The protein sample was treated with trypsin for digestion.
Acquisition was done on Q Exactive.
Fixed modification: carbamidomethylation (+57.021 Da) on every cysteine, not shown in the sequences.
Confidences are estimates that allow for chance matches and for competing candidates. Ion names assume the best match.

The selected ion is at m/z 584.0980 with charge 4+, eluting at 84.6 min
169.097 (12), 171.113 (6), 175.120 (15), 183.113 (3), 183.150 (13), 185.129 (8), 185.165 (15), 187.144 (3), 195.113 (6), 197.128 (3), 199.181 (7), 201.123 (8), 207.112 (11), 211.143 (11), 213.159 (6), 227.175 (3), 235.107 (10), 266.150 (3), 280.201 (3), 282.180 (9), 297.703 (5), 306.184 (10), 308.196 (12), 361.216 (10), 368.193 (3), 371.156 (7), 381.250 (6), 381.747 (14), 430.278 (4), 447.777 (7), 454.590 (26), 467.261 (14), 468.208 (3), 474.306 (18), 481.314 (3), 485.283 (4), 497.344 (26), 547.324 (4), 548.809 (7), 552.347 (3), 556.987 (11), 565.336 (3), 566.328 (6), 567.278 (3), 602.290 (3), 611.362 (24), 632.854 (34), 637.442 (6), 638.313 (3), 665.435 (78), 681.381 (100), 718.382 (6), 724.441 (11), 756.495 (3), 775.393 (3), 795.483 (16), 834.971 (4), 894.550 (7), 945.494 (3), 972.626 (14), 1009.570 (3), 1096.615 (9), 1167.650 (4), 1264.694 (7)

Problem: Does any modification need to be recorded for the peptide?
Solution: No, there is none to report.

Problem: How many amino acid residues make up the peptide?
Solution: It has 23 residues.

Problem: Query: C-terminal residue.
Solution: Arginine, written R.

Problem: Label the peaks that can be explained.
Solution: 175.120 is y1 +R, 361.216 is y3 +SV, 474.306 is y4 +L, 611.362 is y5 +H, 306.184 is y5(2+), 724.441 is y6 +L, 795.483 is y7 +A, 894.550 is y8 +V, 447.777 is y8(2+), 1009.570 is y9 +D, 1096.615 is y10 +S, 548.809 is y10(2+), 1167.650 is y11 +A, 1264.694 is y12 +P, 632.854 is y12(2+), 681.381 is y13(2+) +P, 454.590 is y13(3+), 834.971 is y16(2+) +PPL, 556.987 is y16(3+), 497.344 is b5, 297.703 is b6(2+) +P, 665.435 is b7 +A, 381.747 is b8(2+) +P, 430.278 is b9(2+) +P, 972.626 is b10 +L, 637.442 is a7, 169.097 is internal PA, 171.113 is internal VA, 183.113 is internal LS-H2O, 183.150 is internal LP-CO, 185.129 is internal LA, 195.113 is internal PP, 201.123 is internal LS, 211.143 is internal LP, 266.150 is internal PAP, 282.180 is internal ALP, 308.196 is internal PPL, 371.156 is internal PASD, 468.208 is internal PPASD, 567.278 is internal PPASDV

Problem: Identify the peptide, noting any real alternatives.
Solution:
1. KLAALPAPPLPPASDVALHLSVR	near certain

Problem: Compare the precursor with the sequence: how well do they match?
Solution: theoretical_mz=584.0980; error=-0.1 ppm.

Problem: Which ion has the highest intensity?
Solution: The peak at m/z 681.381 is the ion y13(2+), which here means the last 13 residues (PPASDVALHLSVR), charge 2+.

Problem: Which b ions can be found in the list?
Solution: b5, b6, b7, b8, b9 and b10.

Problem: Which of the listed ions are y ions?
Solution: y1, y3, y4, y5, y6, y7, y8, y9, y10, y11, y12, y13 and y16.